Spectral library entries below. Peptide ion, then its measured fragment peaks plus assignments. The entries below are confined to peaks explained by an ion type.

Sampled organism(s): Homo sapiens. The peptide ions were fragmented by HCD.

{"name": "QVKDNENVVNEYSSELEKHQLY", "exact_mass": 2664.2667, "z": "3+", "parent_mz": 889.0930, "mass": [101.071, 102.055, 110.071, 136.075, 182.081, 200.138, 214.118, 216.097, 228.134, 244.092, 266.123, 295.165, 343.160, 405.212, 406.182, 414.694, 455.223, 455.717, 464.228, 560.279, 617.304, 626.298, 626.791, 688.376, 811.360, 813.387, 817.416, 820.378, 828.382, 883.091, 883.421, 909.438, 910.422, 927.449, 930.502, 1008.514, 1009.499, 1146.574, 1215.593, 1219.571, 1233.607, 1396.676, 1639.753], "i": [323, 240, 321, 1000, 285, 619, 320, 173, 231, 527, 241, 177, 228, 222, 176, 317, 257, 248, 283, 419, 160, 217, 306, 312, 318, 208, 355, 196, 229, 320, 777, 218, 410, 264, 242, 191, 304, 262, 186, 205, 563, 216, 209], "label": ["a1", "imm. E", "imm. H", "imm. Y", "y1", "a2", "internal NV", "internal NE-CO", "b2", "internal NE", "internal HQ", "y2", "internal ENV", "y3-H2O", "b7-NH3 2+", "b7 2+", "b8-H2O 2+", "b8-NH3 2+", "b8 2+", "y4", "y10 2+", "b11-H2O 2+", "b11-NH3 2+", "y5", "b7-NH3", "y20 3+", "y6", "y13 2+", "b7", "p-H2O 3+", "p-NH3 3+", "b8-H2O", "b8-NH3", "b8", "y7", "b9-H2O", "b9-NH3", "y9", "y10-H2O", "y20 2+", "y10", "y11", "y13"]}
Estimated confidence: near certain

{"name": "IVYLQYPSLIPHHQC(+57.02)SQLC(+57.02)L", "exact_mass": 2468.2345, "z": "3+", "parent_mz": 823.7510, "mass": [101.071, 110.071, 132.101, 133.042, 136.075, 185.091, 185.164, 201.122, 213.159, 242.148, 249.158, 263.138, 274.120, 277.153, 280.164, 292.131, 298.175, 376.221, 405.212, 411.258, 504.276, 568.271, 780.329, 836.899, 845.408, 926.941, 1045.450, 1279.559, 1689.806], "i": [257, 100, 73, 218, 708, 63, 1000, 71, 789, 174, 288, 80, 243, 198, 97, 522, 167, 449, 458, 129, 54, 80, 58, 60, 199, 112, 73, 352, 95], "label": ["imm. Q", "imm. H", "y1", "imm. C(cam)", "imm. Y", "internal PS", "a2", "internal SL", "b2", "internal LQ", "internal YL-CO", "internal VY", "y2-H2O", "internal YL", "internal PSL-H2O", "y2", "internal PSL", "b3", "y3", "internal PSLI", "internal VYLQ", "internal YLQY", "y6", "y14-NH3 2+", "y14 2+", "y15 2+", "y8", "y10", "y14"]}
Estimated confidence: near certain

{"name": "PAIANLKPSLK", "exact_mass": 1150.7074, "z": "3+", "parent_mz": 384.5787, "mass": [129.104, 130.088, 141.104, 147.114, 157.099, 157.135, 167.084, 169.099, 185.095, 185.130, 186.089, 242.188, 254.188, 256.168, 260.201, 280.169, 282.184, 298.179, 299.175, 329.221, 347.232, 353.223, 370.213, 412.259, 426.275, 427.272, 435.781, 439.273, 444.287, 450.241, 467.267, 492.321, 492.819, 527.843, 552.360, 554.372, 563.330, 572.384, 580.352, 685.473, 782.490, 799.508, 853.526, 870.552], "i": [1000, 282, 342, 249, 24, 378, 116, 409, 130, 218, 103, 96, 17, 25, 151, 127, 188, 113, 157, 26, 145, 122, 26, 49, 171, 28, 58, 20, 849, 198, 216, 16, 17, 47, 73, 31, 25, 152, 88, 86, 21, 149, 61, 290], "label": ["y1-H2O", "y1-NH3", "a2", "y1", "internal PS-CO", "internal AI-CO", "internal PS-H2O", "b2", "internal PS", "internal AI", "internal AN", "y2-H2O", "a3", "internal AIA", "y2", "internal PSL-H2O", "b3", "internal PSL", "internal IAN", "y3-H2O", "y3", "b4", "internal AIAN", "internal IANL", "y4-H2O", "internal ANLK", "y8 2+", "a5", "y4", "b5-NH3", "b5", "y9 2+", "y9 2+ isotope", "y10 2+", "a6", "y5-H2O", "b6-NH3", "y5", "b6", "y6", "y7-NH3", "y7", "y8-NH3", "y8"]}
Estimated confidence: near certain

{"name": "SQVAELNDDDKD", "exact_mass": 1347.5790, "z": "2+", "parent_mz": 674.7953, "mass": [101.071, 102.055, 143.118, 171.113, 198.087, 199.071, 201.087, 215.139, 216.098, 230.077, 243.133, 244.129, 262.140, 298.140, 300.155, 315.166, 377.166, 428.217, 460.132, 492.193, 607.221, 721.262, 834.349, 945.383, 963.393, 1016.418, 1034.427, 1133.493], "i": [37, 107, 31, 42, 27, 141, 93, 28, 1000, 30, 23, 38, 90, 24, 79, 131, 103, 21, 24, 40, 91, 146, 117, 29, 61, 22, 198, 205], "label": ["imm. Q", "imm. E", "internal VA-CO", "internal VA", "b2-H2O", "b2-NH3", "internal AE", "internal EL-CO", "b2", "internal ND", "internal EL", "y2-H2O", "y2", "b3-NH3", "internal VAE", "b3", "y3", "internal QVAE", "internal NDDD", "y4", "y5", "y6", "y7", "y8-H2O", "y8", "y9-H2O", "y9", "y10"]}
Estimated confidence: near certain